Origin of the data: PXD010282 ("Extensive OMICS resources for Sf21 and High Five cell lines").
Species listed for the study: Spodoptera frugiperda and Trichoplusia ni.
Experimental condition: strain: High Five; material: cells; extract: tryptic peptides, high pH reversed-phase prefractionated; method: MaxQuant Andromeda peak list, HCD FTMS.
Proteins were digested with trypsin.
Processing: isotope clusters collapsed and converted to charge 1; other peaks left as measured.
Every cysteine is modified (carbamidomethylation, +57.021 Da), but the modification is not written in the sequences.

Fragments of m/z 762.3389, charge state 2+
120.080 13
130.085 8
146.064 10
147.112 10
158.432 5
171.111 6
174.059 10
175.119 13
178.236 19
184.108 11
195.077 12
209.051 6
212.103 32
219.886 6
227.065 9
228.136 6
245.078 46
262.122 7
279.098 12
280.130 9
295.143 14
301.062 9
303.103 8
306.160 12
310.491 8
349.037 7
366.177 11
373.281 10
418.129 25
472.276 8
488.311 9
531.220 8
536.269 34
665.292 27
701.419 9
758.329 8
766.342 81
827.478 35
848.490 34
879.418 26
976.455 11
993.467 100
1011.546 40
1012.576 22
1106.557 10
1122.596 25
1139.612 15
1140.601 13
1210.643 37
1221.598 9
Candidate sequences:
1. (ac)-MEDLNLTETEMR (prob. 99%)
PTMs: acetylation on the N-terminus | Elemental formula: C61H102N16O25S2 | Calculated mass: 1522.6643 Da | Intensity explained: 39% | Cleavages seen: 9 of 11 | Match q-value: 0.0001 | Precursor neutral mass: 1522.663 Da | Order not shown by the fragments: E8-E10
Annotation: y8 = 993.467; y6 = 766.342; y5 = 665.292; y7 = 879.418; b3 = 418.129; y1 = 175.119; y2 = 306.160; y8-NH3 = 976.455; y9 = 1106.557; b1 = 174.059; a1 = 146.064; y10 = 1221.598; b6 = 758.329; b4 = 531.220; b2 = 303.103